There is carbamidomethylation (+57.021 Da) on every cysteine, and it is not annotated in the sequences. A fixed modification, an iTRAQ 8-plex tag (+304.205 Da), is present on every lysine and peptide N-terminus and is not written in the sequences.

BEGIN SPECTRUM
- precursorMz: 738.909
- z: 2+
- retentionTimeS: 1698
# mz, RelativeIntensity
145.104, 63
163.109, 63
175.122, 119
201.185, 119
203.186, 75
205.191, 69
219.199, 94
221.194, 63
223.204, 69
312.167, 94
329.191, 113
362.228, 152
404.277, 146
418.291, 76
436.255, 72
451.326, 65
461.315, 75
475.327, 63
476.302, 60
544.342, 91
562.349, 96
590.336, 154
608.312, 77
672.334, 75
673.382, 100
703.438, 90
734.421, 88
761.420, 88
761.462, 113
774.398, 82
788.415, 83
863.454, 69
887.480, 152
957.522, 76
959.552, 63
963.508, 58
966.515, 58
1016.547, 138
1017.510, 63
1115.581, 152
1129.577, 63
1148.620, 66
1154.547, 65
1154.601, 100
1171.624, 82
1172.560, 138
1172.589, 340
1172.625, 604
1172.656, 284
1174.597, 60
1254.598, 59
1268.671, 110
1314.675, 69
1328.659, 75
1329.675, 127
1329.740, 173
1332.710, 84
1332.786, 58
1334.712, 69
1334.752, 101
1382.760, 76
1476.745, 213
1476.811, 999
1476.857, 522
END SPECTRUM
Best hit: GVEICIATPGR, probability 99%
Modified residues: only the fixed ones | Elemental formula: C56[13C]7H109N18[15N]O19S | Share of listed intensity explained: 29% | Backbone bonds with an ion: 6 of 10
Ions assigned: 175.12 -> y1, 312.17 -> y3-17, 329.19 -> y3, 362.23 -> b1, 562.35 -> a3, 590.34 -> b3, 703.44 -> b4, 774.40 -> y7, 863.45 -> b5, 887.48 -> y8, 1115.58 -> y10, 1148.62 -> b8, 1476.81 -> parent

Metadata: The specimen is from Felis catus. Sample details: time: 7 days post-infection. Proteolysis: trypsin. Tandem mass spectra were obtained on TripleTOF 5600.